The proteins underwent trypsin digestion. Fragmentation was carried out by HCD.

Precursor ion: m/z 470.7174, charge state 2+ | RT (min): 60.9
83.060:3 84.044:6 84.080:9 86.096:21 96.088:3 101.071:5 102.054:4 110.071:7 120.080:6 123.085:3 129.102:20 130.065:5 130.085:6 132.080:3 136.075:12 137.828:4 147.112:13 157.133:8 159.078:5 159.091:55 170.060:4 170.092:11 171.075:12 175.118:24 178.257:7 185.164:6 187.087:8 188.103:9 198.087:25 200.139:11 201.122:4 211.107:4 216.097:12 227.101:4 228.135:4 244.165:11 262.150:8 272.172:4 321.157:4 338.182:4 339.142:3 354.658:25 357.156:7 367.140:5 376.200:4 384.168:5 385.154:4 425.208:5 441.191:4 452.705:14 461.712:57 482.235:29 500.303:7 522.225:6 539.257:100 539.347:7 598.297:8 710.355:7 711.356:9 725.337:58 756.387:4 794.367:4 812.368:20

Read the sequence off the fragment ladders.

At charge 2+, a precursor m/z of 470.7174 gives a neutral mass of 939.420 Da.

Here is the y series, read from the C-terminus and starting from water plus a proton (19.018):
y1 175.118: +156.100 = R
y2 338.182: +163.064 = Y
y4 482.235: +144.053 = a gap that may be G + S (this step gives no order)
y5 539.257: +57.022 = G
y6 725.337: +186.080 = W
y7 812.368: +87.031 = S
Last y -> MH+ (whole peptide): 128.06 = Q

Reading, N- to C-terminus: QSWG<gap 144.053>YR (unresolved stretches are given as masses).

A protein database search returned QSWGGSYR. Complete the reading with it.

144.053: GS, 144.053 by calculation
Its calculated mass is 939.420 Da, and the precursor gives 939.420.

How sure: 0.99
Ions assigned:
imm(Q-NH3) 84.044
a1 101.071
imm(Y) 136.075
imm(W) 159.091
y1 175.118
a2 188.103
b2-H2O 198.087
b2 216.097
y2-NH3 321.157
y2 338.182
y6-NH3²⁺ 354.658
b3-H2O 384.168
b3-NH3 385.154
b4-H2O 441.191
p-H2O²⁺ 461.712
y4 482.235
y5-NH3 522.225
y5 539.257
y6 725.337
y7 812.368